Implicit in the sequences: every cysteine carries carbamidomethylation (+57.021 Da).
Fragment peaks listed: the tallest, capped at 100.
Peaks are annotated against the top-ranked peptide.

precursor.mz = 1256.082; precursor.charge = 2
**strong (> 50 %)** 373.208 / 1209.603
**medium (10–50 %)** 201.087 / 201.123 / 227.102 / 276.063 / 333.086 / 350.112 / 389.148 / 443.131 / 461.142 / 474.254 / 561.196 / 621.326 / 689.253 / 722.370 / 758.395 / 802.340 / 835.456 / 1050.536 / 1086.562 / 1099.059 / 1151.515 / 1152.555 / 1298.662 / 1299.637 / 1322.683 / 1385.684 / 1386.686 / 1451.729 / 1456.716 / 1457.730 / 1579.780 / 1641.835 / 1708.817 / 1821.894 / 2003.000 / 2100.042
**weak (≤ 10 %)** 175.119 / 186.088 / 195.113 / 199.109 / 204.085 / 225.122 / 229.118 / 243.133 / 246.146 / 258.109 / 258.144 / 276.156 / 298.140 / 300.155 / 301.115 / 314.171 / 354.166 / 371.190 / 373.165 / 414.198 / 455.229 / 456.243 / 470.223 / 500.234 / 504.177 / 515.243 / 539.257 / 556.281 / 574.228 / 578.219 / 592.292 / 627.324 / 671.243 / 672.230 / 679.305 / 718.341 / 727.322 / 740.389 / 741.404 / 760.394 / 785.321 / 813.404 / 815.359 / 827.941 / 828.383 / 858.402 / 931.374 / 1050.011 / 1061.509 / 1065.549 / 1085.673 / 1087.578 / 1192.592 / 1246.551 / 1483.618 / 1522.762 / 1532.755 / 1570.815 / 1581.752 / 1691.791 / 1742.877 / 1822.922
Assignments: 276.16 = y2, 373.21 = y3, 474.25 = y4, 621.33 = y5, 722.37 = y6, 835.46 = y7, 1065.55 = y9, 1209.60 = y11, 1322.68 = y12, 1451.73 = y13, 1522.76 = y14, 1579.78 = y15, 1708.82 = y16, 1821.89 = y17, 1061.51 = y20^2+, 229.12 = b2, 389.15 = b3, 504.18 = b4, 561.20 = b5, 689.25 = b6, 802.34 = b7, 931.37 = b8, 258.14 = y2-H2O, 456.24 = y4-H2O, 1691.79 = y16-NH3, 671.24 = b6-H2O, 672.23 = b6-NH3, 785.32 = b7-NH3, 201.12 = a2, 186.09 = internal GQ, 199.11 = internal TP, 201.09 = internal AE, 225.12 = internal LE-H2O, 227.10 = internal PE, 243.13 = internal LE, 258.11 = internal EGA, 276.06 = internal CD, 300.16 = internal LEG, 301.12 = internal DGQ, 314.17 = internal AEI, 333.09 = internal CDG, 371.19 = internal QLE, 414.20 = internal DGQL, 461.14 = internal CDGQ
Putative peptide: DLCDGQLEGAEIGSTEITFTPEK as its M+1 isotope (confidence 0.90)
Monoisotopic mass: 2509.1530 Da
Share of listed intensity explained: 57%
Bond coverage: 18 of 22
From protein: RNA 3'-terminal phosphate cyclase (RTCA, O00442)
Residues: 61-83
Taxon: Homo sapiens

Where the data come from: The material is from Homo sapiens. Conditions of this sample: clinical group: rheumatoid arthritis; material: CD8+ T cells; treatment: tocilizumab; time: 4 months; method: LC-MS/MS Q Exactive. Proteins were proteolysed with trypsin. The spectra were recorded with HCD fragmentation.